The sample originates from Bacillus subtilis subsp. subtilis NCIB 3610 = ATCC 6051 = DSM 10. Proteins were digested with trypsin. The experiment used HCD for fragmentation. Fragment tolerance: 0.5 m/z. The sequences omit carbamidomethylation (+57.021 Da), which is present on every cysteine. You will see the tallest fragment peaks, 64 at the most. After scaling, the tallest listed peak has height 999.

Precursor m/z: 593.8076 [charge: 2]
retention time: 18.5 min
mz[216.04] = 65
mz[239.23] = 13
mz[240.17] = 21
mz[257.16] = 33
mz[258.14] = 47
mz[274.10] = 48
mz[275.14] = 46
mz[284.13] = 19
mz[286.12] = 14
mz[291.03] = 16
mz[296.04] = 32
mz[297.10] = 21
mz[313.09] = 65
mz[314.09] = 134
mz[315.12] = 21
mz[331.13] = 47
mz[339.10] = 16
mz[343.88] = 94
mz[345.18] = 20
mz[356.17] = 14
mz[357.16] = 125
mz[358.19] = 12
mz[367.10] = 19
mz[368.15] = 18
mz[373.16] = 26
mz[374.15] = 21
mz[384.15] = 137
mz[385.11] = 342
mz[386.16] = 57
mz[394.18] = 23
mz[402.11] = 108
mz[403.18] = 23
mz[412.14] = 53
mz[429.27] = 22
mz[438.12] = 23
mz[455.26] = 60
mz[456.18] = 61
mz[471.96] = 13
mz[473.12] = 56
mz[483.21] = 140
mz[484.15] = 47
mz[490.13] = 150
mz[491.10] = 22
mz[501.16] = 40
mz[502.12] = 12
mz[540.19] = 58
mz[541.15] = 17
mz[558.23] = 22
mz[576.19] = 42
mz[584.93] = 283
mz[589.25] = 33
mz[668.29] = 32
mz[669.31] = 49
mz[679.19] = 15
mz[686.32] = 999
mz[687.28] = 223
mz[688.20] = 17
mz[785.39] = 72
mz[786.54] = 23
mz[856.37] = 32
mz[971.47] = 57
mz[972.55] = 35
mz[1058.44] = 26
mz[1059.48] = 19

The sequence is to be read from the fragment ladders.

For the precursor at m/z 593.8076 in charge state 2+, the neutral mass is 1185.601 Da.

Take water plus a proton (19.018) as the start and read the y series from the C-terminus:
y2 275.14: +256.12 = a gap consistent with K/Q + K/Q
y3 403.18: +128.04 = K/Q
y4 490.13: +86.95 = S
y5 589.25: +99.12 = V
y6 686.32: +97.07 = P
y7 785.39: +99.07 = V
y8 856.37: +70.98 = A
y9 971.47: +115.10 = D
y10 1058.44: +86.97 = S
MH+ minus the last y ion: 128.17 = K/Q

Beginning at a proton (1.007), read the b ions from the N-terminus:
b2 216.04: +215.03 = possibly K/Q + S, or N + T
b3 331.13: +115.09 = D
b4 402.11: +70.98 = A
b5 501.16: +99.05 = V

The steps fix (K/Q)SDAVPVS(K/Q){256.12}, where a mass stands for residues that they leave open.

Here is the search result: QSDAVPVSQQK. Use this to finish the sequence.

QK weighs 256.154, for the gap of 256.12.
Peptide mass: 1185.599 Da (calculated).

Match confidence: near certain, 99%
Fragment assignments:
275.14,y2 +QK
403.18,y3 +Q
490.13,y4 +S
589.25,y5 +V
686.32,y6 +P
343.88,y6^2
785.39,y7 +V
856.37,y8 +A
971.47,y9 +D
1058.44,y10 +S
216.04,b2 +QS
331.13,b3 +D
402.11,b4 +A
501.16,b5 +V
257.16,y2-H2O
258.14,y2-NH3
668.29,y6-H2O
313.09,b3-H2O
314.09,b3-NH3
483.21,b5-H2O
384.15,b4-H2O or y7-H2O^2
385.11,b4-NH3 or y3-H2O
584.93,p-H2O^2
491.10,y4 M+1
502.12,b5 M+1
687.28,y6 M+1
786.54,y7 M+1
972.55,y9 M+1
1059.48,y10 M+1